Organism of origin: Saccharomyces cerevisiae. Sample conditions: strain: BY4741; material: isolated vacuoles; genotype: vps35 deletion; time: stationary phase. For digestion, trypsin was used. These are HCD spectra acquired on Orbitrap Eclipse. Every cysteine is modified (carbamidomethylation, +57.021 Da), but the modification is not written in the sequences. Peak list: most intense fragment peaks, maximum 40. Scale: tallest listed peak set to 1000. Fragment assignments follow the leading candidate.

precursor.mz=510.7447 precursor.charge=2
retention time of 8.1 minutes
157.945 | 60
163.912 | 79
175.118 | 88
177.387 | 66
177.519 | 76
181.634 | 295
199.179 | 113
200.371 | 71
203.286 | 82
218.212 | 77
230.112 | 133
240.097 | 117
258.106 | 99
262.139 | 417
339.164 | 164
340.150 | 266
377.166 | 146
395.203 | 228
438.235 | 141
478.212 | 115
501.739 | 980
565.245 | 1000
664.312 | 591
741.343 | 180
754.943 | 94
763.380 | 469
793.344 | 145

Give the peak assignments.
- 565.245: y5
- 501.739: prec-H2O++
- 664.312: y6
- 763.380: y7
- 262.139: y2
- 340.150: b3-NH3
- 741.343: b7-H2O
- 339.164: b3-H2O
- 377.166: y3
- 438.235: b4-H2O
- 230.112: a2
- 240.097: b2-H2O
- 478.212: y4
- 258.106: b2

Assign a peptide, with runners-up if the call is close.
QEVVSTDDK [confident, 99%]

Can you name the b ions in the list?
b2.

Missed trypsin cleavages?
Zero missed sites.

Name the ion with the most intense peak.
Peak m/z 565.245 -> y5: the last 5 residues (STDDK), charge 1+.

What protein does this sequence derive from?
Orotate phosphoribosyltransferase 1 (URA5, P13298), residues 165 to 173.